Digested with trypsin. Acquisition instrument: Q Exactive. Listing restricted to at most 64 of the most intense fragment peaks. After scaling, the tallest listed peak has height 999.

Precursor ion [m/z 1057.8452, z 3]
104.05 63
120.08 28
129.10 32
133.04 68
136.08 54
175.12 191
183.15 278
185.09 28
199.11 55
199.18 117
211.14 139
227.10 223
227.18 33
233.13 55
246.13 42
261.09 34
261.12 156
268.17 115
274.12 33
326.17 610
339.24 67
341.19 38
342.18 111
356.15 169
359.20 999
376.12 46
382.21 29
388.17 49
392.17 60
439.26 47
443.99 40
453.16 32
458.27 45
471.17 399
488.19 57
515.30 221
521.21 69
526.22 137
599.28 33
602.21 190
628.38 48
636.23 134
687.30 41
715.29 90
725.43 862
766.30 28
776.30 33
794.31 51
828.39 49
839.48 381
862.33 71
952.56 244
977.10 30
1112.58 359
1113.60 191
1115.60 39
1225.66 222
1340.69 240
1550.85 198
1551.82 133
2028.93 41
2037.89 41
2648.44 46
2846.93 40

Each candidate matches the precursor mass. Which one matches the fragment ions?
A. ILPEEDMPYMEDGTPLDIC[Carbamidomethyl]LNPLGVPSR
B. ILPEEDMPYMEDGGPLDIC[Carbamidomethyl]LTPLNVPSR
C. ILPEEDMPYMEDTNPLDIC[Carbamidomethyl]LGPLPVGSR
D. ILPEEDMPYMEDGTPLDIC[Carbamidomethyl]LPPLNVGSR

ILPEEDMPYMEDGTPLDIC[Carbamidomethyl]LNPLGVPSR, labeled A. Matched fragment ions of the b and y series: 14 for A, 5 for B, 6 for C and 9 for D.

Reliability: 99%
Fragment matches: {"imm. M": 104.05, "imm. C(cam)": 133.04, "imm. Y": 136.08, "y_1+": 175.12, "int(LP-CO)": 183.15, "int(PS)": 185.09, "int(TP)": 199.11, "a_2+": 199.18, "int(LP)": 211.14, "int(PE)": 227.10, "b_2+": 227.18, "int(PY-CO)": 233.13, "int(IC[Carbamidomethyl]-CO)": 246.13, "int(ME)": 261.09, "int(PY)": 261.12, "int(PLG)": 268.17, "int(IC[Carbamidomethyl])": 274.12, "int(PLD)": 326.17, "y_3-H2O+": 341.19, "y_3-NH3+": 342.18, "int(PEE)": 356.15, "y_3+": 359.20, "int(EDM)": 376.12, "int(C[Carbamidomethyl]LN)": 388.17, "int(MPY)": 392.17, "int(PLDI)": 439.26, "y_4+": 458.27, "int(PEED)": 471.17, "y_5+": 515.30, "int(PYME)": 521.21, "int(PLDIC[Carbamidomethyl])": 599.28, "int(PEEDM)": 602.21, "y_6+": 628.38, "int(PYMED)": 636.23, "y_7+": 725.43, "b_7+": 828.39, "y_8+": 839.48, "y_9+": 952.56, "y_10+": 1112.58, "y_11+": 1225.66, "y_12+": 1340.69, "y_14+": 1550.85}